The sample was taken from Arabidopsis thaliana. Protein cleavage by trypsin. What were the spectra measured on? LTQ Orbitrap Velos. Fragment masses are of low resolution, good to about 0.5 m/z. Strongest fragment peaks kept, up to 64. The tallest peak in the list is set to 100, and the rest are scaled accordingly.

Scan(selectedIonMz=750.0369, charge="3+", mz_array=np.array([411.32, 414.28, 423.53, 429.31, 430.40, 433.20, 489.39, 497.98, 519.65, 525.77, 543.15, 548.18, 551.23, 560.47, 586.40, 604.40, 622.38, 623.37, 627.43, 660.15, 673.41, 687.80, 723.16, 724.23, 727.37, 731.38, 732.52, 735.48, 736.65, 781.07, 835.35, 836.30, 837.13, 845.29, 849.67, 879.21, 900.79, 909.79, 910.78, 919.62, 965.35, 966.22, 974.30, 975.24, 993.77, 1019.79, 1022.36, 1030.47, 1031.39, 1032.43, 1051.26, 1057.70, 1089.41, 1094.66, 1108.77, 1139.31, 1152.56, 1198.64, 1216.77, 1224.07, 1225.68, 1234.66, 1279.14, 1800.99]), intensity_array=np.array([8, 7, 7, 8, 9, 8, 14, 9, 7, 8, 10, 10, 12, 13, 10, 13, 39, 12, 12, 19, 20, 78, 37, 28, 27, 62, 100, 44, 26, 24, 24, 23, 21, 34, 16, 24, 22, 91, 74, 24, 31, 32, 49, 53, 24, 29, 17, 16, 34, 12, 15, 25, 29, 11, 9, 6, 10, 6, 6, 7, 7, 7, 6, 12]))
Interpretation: ADLEMQIESLTEELAYLKK and an aluminium ion in place of three protons (+23.958 Da), position not fixed by the fragments
Certainty: 0.90
Taxon: Homo sapiens; Neutral mass: 2247.089 Da
Peak identities: b(4)-H2O (411.32), b(4) (429.31), y(7)²⁺ (433.20), y(9)²⁺ (548.18), y(4) (551.23), b(5) (560.47), y(10)²⁺ or y(5)-H2O (604.40), y(5) (622.38), y(5)+i (623.37), y(6) (735.48), y(6)+i (736.65), y(13)²⁺ (781.07), y(14)²⁺ (845.29), b(15)²⁺ (849.67), y(16)²⁺ (975.24), y(8) (993.77), y(17)²⁺ (1031.39), y(18)²⁺ (1089.41), y(9) (1094.66)